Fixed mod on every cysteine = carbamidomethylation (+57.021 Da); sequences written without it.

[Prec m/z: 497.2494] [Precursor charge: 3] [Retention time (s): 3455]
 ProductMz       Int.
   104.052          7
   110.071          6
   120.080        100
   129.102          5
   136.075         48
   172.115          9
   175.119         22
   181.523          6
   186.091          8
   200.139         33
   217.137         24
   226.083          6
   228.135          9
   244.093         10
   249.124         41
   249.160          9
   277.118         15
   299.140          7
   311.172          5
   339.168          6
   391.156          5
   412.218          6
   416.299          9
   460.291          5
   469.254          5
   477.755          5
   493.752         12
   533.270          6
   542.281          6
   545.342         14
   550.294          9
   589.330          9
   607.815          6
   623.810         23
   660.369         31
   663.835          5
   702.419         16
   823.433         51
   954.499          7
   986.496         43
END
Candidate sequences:
  FENLYYDELKR | 0.99
Mods: none
Chemical formula: C69H100N16O21
Calculated monoisotopic mass: 1488.7249 Da
Mass error: +1.0 ppm
Explained intensity: 71%
Cleavages seen: 8 of 10
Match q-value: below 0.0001
Protein's organism: Toxoplasma gondii
Observed mass: 1488.726 Da
Residues whose order the peaks leave open: F1-E2, L9-K10
Peak identities: 175.12 y1; 416.30 y3; 545.34 y4; 660.37 y5; 823.43 y6; 412.22 y6²⁺; 986.50 y7; 493.75 y7²⁺; 550.29 y8²⁺; 277.12 b2; 200.14 y3-NH3²⁺; 249.12 a2; 226.08 EN-H2O internal; 228.14 NL internal; 244.09 EN internal; 120.08 imm. F; 136.08 imm. Y

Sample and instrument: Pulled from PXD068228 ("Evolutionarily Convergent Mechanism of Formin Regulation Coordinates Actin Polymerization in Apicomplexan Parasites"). Species sampled: Toxoplasma gondii ME49. Sample conditions: strain: ME49; extract: in-gel tryptic digest. Peptides were produced with trypsin as the protease. Which instrument? Orbitrap Eclipse.